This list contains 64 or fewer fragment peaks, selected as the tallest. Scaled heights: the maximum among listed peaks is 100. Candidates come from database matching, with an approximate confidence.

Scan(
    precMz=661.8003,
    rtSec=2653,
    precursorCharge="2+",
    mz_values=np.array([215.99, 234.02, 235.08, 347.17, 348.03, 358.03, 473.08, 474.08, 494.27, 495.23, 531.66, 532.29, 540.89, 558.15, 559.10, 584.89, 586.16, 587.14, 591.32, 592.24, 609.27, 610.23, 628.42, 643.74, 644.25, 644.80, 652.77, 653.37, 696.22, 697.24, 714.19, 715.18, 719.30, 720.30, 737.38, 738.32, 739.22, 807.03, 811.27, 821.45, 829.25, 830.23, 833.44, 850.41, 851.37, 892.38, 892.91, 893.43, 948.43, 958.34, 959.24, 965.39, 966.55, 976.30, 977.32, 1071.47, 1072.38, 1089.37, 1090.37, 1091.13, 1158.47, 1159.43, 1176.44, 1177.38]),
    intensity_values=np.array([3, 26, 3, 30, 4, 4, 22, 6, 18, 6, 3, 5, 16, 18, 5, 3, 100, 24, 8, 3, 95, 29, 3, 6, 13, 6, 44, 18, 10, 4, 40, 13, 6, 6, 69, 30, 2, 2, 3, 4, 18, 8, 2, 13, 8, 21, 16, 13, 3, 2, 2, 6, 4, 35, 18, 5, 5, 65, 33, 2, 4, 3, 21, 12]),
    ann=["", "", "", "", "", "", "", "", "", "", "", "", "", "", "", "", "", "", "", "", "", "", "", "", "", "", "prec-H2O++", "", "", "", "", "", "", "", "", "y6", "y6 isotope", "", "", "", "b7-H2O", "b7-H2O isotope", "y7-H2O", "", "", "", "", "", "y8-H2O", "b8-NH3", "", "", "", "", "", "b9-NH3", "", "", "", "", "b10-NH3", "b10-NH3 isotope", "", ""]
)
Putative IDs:
1. AREDIDM(+15.99)QLSE (prob. 0.35)
Measured neutral mass: 1321.586 Da

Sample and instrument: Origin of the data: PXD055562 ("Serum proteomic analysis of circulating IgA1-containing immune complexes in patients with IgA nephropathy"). The sample was prepared from Homo sapiens. Conditions of this sample: material: blood serum; extract: monomeric IgA1 fraction. The peptides come from proteins digested with trypsin. The instrument was LTQ Orbitrap Velos. Fragment masses are of low resolution, good to about 0.5 m/z.